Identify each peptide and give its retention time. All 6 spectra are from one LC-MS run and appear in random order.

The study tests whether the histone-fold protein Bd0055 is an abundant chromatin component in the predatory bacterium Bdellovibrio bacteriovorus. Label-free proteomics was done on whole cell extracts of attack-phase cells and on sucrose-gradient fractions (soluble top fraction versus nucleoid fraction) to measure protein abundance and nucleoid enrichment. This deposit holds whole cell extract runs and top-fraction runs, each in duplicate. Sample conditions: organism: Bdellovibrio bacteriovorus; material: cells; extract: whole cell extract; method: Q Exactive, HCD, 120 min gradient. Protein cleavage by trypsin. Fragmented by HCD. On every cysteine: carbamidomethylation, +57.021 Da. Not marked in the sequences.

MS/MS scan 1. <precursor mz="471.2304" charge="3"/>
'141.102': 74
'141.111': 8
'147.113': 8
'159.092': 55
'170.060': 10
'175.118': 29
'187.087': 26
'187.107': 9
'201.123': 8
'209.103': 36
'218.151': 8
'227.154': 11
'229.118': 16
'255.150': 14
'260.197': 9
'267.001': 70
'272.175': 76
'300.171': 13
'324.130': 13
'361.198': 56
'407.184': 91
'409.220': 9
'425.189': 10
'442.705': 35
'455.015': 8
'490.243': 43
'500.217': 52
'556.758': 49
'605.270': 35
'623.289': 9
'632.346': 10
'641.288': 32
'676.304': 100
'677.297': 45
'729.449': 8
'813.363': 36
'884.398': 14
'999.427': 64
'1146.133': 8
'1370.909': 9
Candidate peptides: {"LWIDAHADEWR": 0.99}
Explained peaks:
- imm. W, 159.092
- y1, 175.118
- internal ID-CO, 201.123
- internal AH, 209.103
- internal ID, 229.118
- a2, 272.175
- b2, 300.171
- internal DAH, 324.130
- y2, 361.198
- y6^2, 407.184
- y7^2, 442.705
- y3, 490.243
- y8^2, 500.217
- y9^2, 556.758
- y4, 605.270
- y10-NH3^2, 641.288
- y5, 676.304
- y6, 813.363
- y7, 884.398
- y8, 999.427
RT (min): 101.8

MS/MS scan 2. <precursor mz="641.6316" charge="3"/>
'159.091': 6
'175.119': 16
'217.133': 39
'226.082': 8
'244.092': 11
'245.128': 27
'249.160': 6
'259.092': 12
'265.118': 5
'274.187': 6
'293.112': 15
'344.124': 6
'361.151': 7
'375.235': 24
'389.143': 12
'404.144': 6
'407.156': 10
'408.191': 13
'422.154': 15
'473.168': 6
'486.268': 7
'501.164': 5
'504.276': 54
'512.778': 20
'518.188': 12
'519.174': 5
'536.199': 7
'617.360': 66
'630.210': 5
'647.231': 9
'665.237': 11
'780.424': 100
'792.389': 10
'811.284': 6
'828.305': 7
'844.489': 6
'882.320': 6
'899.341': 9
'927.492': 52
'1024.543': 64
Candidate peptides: {"ENYEEYAPFYLETVR": 0.99}
Explained peaks:
- y1, 175.119
- internal PF-CO, 217.133
- b2-H2O, 226.082
- b2, 244.092
- internal PF, 245.128
- internal EE, 259.092
- internal YE-CO, 265.118
- y2, 274.187
- internal YE, 293.112
- y3, 375.235
- b3-H2O, 389.143
- internal YEE-H2O, 404.144
- b3, 407.156
- internal PFY, 408.191
- internal YEE, 422.154
- y4-H2O, 486.268
- y4, 504.276
- y8^2, 512.778
- b4-H2O, 518.188
- b4-NH3, 519.174
- b4, 536.199
- y5, 617.360
- b5-H2O, 647.231
- b5, 665.237
- y6, 780.424
- b6-NH3, 811.284
- b6, 828.305
- b7-NH3, 882.320
- b7, 899.341
- y7, 927.492
- y8, 1024.543
RT (min): 126.6

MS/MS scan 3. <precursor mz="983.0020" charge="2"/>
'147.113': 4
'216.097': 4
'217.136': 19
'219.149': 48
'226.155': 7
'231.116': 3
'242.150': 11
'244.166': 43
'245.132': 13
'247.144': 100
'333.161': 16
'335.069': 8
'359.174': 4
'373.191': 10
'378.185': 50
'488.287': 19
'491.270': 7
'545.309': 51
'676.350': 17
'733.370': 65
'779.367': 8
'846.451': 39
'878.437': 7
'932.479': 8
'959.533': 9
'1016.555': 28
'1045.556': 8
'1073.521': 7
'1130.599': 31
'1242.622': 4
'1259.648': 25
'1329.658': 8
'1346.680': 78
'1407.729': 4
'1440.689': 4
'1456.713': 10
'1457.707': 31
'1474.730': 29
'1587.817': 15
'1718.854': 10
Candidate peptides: {"FVMLQSENGLLGMGPFPK": 0.99}
Explained peaks:
- y1, 147.113
- internal QS, 216.097
- internal ML-CO, 217.136
- a2, 219.149
- y2-H2O, 226.155
- internal VM, 231.116
- internal LQ, 242.150
- y2, 244.166
- internal ML, 245.132
- b2, 247.144
- internal LGMG, 359.174
- internal MLQ, 373.191
- b3, 378.185
- y4, 488.287
- b4, 491.270
- y5, 545.309
- y6, 676.350
- y7, 733.370
- y8, 846.451
- y9, 959.533
- y10, 1016.555
- y11, 1130.599
- y12-NH3, 1242.622
- y12, 1259.648
- y13-NH3, 1329.658
- y13, 1346.680
- y14-H2O, 1456.713
- y14-NH3, 1457.707
- y14, 1474.730
- y15, 1587.817
- y16, 1718.854
RT (min): 131.3

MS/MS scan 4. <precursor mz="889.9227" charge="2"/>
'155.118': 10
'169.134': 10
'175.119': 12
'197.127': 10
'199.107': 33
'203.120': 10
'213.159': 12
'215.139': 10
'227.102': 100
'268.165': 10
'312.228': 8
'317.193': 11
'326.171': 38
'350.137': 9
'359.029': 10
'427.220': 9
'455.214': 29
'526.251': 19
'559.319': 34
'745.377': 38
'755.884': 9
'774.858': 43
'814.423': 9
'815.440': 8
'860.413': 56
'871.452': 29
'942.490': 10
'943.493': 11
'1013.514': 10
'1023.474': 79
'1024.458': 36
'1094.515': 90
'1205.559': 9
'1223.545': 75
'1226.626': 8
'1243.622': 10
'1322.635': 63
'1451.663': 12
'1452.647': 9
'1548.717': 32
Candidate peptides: {"VMPEVEAYDADLEAAR": 0.90}
Explained peaks:
- y1, 175.119
- internal PE-CO, 199.107
- a2, 203.120
- internal PE, 227.102
- y3, 317.193
- internal PEV, 326.171
- internal AYD, 350.137
- internal PEVE, 455.214
- internal PEVEA, 526.251
- y5, 559.319
- y7, 745.377
- y14^2, 774.858
- y8, 860.413
- y9, 1023.474
- y10, 1094.515
- y11, 1223.545
- y12, 1322.635
- y13, 1451.663
- y14, 1548.717
RT (min): 111.0

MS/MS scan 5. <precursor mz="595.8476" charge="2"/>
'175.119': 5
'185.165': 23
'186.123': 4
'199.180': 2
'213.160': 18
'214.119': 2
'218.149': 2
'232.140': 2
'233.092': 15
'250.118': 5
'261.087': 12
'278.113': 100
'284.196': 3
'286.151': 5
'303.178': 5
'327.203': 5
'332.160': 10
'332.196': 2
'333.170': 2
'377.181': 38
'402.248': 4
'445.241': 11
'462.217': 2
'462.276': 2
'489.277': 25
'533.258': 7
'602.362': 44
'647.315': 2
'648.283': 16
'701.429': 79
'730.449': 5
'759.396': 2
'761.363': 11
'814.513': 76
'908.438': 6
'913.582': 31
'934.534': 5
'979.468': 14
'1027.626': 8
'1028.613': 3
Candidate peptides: {"YNVIVLSVAGR": 0.99}
Explained peaks:
- y1, 175.119
- internal NV-CO, 186.123
- internal NV, 214.119
- y2, 232.140
- a2, 250.118
- b2-NH3, 261.087
- b2, 278.113
- y3-NH3, 286.151
- y3, 303.178
- internal NVI, 327.203
- b3, 377.181
- y4, 402.248
- y5, 489.277
- y6, 602.362
- y7, 701.429
- y8, 814.513
- y9, 913.582
- y10, 1027.626
Probably co-isolated: VLAFLDAEDAK, 2+, precursor 596.32. Ions: b2 213.160, y2 218.149, b3 284.196, y4 462.217, y5 533.258, y6 648.283, y7 761.363, y8 908.438, y9 979.468
RT (min): 108.0

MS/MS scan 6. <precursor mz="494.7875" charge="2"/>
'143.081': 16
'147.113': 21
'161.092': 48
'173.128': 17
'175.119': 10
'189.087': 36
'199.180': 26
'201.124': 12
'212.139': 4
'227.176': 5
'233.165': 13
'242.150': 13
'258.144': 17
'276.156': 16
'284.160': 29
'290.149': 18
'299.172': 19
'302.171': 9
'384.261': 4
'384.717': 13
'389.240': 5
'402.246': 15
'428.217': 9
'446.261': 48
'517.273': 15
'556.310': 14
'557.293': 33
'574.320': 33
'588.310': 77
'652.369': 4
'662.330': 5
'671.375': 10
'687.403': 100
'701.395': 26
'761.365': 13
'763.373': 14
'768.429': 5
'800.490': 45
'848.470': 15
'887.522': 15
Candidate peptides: {"TSILQGLEK": 0.99}
Explained peaks:
- y1, 147.113
- a2, 161.092
- internal SI-CO, 173.128
- b2, 189.087
- internal IL-CO, 199.180
- internal SI, 201.124
- internal IL, 227.176
- internal LQ, 242.150
- y2-H2O, 258.144
- y2, 276.156
- b3-H2O, 284.160
- internal LQG, 299.172
- b3, 302.171
- y3, 389.240
- internal QGLE, 428.217
- y4, 446.261
- y5-H2O, 556.310
- y5-NH3, 557.293
- y5, 574.320
- y6, 687.403
- y7, 800.490
- y8, 887.522
Probably co-isolated: AAFIADLNR, 2+, precursor 495.77. Ions: b2 143.081, y1 175.119, b3 290.149, y3 402.246, y4 517.273, y5 588.310, y6 701.395
RT (min): 87.0